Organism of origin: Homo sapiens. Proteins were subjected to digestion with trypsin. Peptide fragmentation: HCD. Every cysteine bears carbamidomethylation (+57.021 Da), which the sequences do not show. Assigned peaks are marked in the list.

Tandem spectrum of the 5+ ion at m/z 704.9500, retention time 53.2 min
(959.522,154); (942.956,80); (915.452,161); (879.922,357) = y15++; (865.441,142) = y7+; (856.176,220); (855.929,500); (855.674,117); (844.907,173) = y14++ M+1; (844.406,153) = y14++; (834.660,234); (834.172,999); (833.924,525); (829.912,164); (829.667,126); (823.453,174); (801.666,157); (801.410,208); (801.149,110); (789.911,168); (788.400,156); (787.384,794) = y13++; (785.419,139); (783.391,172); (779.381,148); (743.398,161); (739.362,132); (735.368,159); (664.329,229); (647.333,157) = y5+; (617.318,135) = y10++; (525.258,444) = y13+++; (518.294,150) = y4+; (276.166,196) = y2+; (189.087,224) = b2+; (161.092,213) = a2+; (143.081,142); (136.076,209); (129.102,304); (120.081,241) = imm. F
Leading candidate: TSMSEGIKQLLKDM[Oxidation]LAANPQDRPDAFELETR
Reliability: uncertain
Also possible: TSM[Oxidation]SEGIKQLLKDMLAANPQDRPDAFELETR, uncertain
Localization is not certain.
Source protein: Serine/threonine-protein kinase 35 (STK35, Q8TDR2); Location: 496-526; Taxon: Homo sapiens